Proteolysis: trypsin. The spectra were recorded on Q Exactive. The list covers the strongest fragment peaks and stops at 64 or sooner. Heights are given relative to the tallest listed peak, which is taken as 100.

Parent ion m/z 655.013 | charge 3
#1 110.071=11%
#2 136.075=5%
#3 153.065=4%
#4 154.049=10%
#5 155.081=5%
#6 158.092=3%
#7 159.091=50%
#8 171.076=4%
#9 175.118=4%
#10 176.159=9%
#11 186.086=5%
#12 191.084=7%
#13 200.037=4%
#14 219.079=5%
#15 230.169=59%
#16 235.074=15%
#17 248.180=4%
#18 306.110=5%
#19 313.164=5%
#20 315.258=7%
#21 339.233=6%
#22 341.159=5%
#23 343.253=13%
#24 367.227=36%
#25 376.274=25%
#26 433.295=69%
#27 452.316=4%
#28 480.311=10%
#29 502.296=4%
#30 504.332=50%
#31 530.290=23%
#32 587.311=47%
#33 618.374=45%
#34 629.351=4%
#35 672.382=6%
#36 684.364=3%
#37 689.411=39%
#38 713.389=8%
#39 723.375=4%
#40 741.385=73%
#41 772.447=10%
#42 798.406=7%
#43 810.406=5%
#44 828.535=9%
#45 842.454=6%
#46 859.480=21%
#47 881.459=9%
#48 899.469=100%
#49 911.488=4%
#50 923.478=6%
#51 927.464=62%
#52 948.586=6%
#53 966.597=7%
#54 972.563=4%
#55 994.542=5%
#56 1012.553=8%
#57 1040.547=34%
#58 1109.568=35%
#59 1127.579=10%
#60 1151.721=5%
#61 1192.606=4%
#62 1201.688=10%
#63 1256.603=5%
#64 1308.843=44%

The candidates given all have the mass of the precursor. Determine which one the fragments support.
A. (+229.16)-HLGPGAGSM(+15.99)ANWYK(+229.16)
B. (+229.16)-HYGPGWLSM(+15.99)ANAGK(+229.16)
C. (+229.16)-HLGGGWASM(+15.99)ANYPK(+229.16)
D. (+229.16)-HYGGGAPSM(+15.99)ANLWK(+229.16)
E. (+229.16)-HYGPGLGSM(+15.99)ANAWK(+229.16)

B fits best.

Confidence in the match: secure, 99%
Fragment annotation:
899.469,a6
741.385,b5
433.295,y2
927.464,b6
230.169,cleaved tag
159.091,imm. W
504.332,y3
587.311,b3
618.374,y4
689.411,y5
367.227,b1
1109.568,b8-H2O
1040.547,b7
376.274,y1
530.290,b2
859.480,y7-CH4SO
235.074,int SM(+15.99)
110.071,imm. H
1127.579,b8
772.447,y6-CH4SO
1012.553,a7
713.389,a5
191.084,int M(+15.99)A-CO
672.382,y5-NH3
339.233,a1
923.478,y7
341.159,int PGW
186.086,int AN
306.110,int SM(+15.99)A
219.079,int M(+15.99)A
1256.603,b9-H2O
136.075,imm. Y
155.081,int GP
502.296,a2
723.375,b5-H2O
972.563,y8-CH4SO
158.092,int AN-CO
684.364,b4